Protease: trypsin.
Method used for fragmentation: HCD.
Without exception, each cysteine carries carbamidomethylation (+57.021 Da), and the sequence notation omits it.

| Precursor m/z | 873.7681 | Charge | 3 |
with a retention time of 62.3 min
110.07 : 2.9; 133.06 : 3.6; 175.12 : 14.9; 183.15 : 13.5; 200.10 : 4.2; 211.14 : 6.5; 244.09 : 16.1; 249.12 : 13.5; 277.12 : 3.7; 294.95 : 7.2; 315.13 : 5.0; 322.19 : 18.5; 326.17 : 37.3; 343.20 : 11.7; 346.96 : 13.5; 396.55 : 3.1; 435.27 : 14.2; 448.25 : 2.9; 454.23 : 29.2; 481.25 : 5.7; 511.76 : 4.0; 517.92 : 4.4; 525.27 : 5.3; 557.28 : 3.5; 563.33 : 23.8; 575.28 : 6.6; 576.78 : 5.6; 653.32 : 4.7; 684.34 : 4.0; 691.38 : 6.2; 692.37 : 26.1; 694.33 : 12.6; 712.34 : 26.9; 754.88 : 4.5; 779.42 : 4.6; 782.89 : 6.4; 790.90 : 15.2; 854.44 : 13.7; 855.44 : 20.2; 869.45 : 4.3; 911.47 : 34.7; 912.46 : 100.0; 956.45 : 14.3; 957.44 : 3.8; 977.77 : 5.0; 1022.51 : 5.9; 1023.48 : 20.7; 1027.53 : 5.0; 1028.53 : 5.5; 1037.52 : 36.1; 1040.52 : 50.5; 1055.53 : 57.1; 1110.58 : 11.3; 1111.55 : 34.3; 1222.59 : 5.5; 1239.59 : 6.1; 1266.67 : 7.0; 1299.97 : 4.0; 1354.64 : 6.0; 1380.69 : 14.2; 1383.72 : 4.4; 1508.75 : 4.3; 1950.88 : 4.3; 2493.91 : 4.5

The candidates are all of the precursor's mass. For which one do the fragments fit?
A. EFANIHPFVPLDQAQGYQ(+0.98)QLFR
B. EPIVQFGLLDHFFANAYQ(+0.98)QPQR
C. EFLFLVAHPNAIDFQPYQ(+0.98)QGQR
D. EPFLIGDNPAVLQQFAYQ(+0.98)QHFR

A, peptide EFANIHPFVPLDQAQGYQ(+0.98)QLFR. Counting the matched b and y ions gives 21 for A, 1 for B, 3 for C and 3 for D.

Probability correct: 95%
Peak identities:
110.07  imm(H)
175.12  y1
183.15  internal PL-CO
200.10  internal QA
211.14  internal PL
244.09  internal DQ
249.12  a2
277.12  b2
315.13  internal DQA
322.19  y2
326.17  internal PLD
435.27  y3
454.23  internal PLDQ
481.25  internal HPFV
557.28  b5-H2O
563.33  y4
575.28  b5
692.37  y5
694.33  b6-H2O
712.34  b6
754.88  b13++
782.89  y13++
854.44  b15++
855.44  y6
912.46  y7
956.45  b8
1023.48  y8-NH3
1027.53  a9
1028.53  a9 iso1
1037.52  b9-H2O
1040.52  y8
1055.53  b9
1111.55  y9
1222.59  y10-NH3
1239.59  y10
1354.64  y11
1380.69  b12
1508.75  b13